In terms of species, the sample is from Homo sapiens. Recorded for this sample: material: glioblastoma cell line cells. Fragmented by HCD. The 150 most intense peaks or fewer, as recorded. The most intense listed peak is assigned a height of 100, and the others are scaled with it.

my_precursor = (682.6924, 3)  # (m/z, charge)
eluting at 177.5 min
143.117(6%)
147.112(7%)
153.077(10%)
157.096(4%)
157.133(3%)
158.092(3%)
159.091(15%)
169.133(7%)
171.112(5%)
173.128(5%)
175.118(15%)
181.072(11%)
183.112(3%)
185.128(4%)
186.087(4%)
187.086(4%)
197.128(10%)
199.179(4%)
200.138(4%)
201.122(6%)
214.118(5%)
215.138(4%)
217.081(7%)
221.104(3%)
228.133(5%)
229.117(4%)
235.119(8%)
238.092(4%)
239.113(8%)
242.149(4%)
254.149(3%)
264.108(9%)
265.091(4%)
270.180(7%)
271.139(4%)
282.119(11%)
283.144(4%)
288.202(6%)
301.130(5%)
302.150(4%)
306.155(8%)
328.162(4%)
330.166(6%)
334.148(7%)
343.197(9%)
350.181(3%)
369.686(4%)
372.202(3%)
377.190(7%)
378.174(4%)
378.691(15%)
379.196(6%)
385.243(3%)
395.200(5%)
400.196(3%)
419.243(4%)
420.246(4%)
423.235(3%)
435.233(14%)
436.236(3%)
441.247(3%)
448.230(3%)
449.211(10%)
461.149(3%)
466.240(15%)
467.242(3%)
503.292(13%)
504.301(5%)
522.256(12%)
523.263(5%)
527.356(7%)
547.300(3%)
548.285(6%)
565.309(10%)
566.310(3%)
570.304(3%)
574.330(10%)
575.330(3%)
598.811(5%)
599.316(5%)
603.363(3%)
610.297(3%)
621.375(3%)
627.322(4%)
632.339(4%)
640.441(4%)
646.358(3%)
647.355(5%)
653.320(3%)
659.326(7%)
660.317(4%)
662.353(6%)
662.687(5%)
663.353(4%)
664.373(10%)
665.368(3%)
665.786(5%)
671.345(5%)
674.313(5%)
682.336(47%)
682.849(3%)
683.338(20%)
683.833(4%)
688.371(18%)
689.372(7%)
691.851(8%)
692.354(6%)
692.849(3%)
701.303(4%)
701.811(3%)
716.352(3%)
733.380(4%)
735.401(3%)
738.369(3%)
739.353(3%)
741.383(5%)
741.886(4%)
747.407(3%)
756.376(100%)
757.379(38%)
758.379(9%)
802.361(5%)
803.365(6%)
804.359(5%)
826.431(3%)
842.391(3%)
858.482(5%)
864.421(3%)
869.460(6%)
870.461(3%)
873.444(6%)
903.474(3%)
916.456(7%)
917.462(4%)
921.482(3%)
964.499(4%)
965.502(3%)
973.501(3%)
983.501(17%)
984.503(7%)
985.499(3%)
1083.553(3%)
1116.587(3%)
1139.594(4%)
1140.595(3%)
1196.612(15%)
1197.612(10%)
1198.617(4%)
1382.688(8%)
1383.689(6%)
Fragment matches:
175.12 y1 +R
435.23 y3 +PY
659.33 y5 +HS
330.17 y5^2
756.38 y6 +P
378.69 y6^2
869.46 y7 +I
983.50 y8 +N
1139.59 y10 +GV
570.30 y10^2
1196.61 y11 +G
598.81 y11^2
1382.69 y12 +W
691.85 y12^2
741.38 y13^2 +V
826.43 y15^2 +AV
181.07 b1 +(carb)-H
282.12 b2 +T
395.20 b3 +I
466.24 b4 +A
565.31 b5 +V
664.37 b6 +V
964.50 b9 +WGG
158.09 y1-17
738.37 y6-18
739.35 y6-17
369.69 y6-18^2
264.11 b2-18
377.19 b3-18
448.23 b4-18
547.30 b5-18
646.36 b6-18
153.08 a1
143.12 internal AV-28
157.10 internal GV
157.13 internal IA-28
171.11 internal AV
185.13 internal IA
197.13 internal TI-18
200.14 internal NI-28
214.12 internal VN
215.14 internal TI
228.13 internal NI
235.12 internal PH
270.18 internal AVV
271.14 internal GVN
301.13 internal WGG
328.16 internal GGVN
385.24 internal TIAV
400.20 internal VWGG
159.09 imm W
379.20 y6^2+i
436.24 y3+i
467.24 b4+i
566.31 b5+i
599.32 y11^2+i
692.35 y12^2+i
692.85 y12^2+2i
741.89 y13^2+i
757.38 y6+i
758.38 y6+2i
870.46 y7+i
965.50 b9+i
984.50 y8+i
985.50 y8+2i
1140.60 y10+i
1197.61 y11+i
1198.62 y11+2i
1383.69 y12+i
Shortlist: {"(carb)-HTIAVVWGGVNIPHSPYR": 0.99}
Modified residues: carbamylation on the N-terminus; Molecular formula: C94H140N28O24; Intensity explained: 55%; Species: Homo sapiens; Measured neutral mass: 2045.055 Da; Order not shown by the fragments: H14-S15, P16-Y17